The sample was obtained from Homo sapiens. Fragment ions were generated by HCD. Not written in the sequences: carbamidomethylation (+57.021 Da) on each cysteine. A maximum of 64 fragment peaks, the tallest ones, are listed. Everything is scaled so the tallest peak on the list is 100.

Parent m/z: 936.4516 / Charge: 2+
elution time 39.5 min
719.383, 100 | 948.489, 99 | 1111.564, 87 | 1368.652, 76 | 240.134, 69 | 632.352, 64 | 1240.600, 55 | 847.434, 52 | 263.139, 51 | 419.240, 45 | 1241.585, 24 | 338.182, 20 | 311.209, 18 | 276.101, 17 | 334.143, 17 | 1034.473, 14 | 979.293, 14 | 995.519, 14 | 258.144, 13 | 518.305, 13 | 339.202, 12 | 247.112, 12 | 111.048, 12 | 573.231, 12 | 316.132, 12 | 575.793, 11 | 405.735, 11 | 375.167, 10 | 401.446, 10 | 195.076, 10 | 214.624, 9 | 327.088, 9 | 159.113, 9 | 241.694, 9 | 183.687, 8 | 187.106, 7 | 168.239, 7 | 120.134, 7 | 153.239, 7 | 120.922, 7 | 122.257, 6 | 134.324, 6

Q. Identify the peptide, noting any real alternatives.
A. VASVM[Oxidation]QEYTQSGGVRPF
ID confidence: high

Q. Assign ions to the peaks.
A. {"159.113": "int SV-CO", "187.106": "int SV", "240.134": "b3-H2O", "247.112": "int VM[Oxidation]", "258.144": "b3", "263.139": "y2", "276.101": "int M[Oxidation]Q", "316.132": "int SVM[Oxidation]-H2O", "334.143": "int SVM[Oxidation]", "339.202": "b4-H2O", "375.167": "int VM[Oxidation]Q", "419.240": "y3", "518.305": "y4", "632.352": "y6", "719.383": "y7", "847.434": "y8", "948.489": "y9", "1111.564": "y10", "1240.600": "y11", "1368.652": "y12"}

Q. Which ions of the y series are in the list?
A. y2, y3, y4, y6, y7, y8, y9, y10, y11 and y12.

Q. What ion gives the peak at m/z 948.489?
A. At m/z 948.489 the ion is y9, which denotes the last 9 residues (TQSGGVRPF), charge 1+.

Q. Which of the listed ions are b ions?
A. b3.

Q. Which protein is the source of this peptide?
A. Proteasome subunit alpha type-2 (PSMA2, P25787), residues 114 to 130.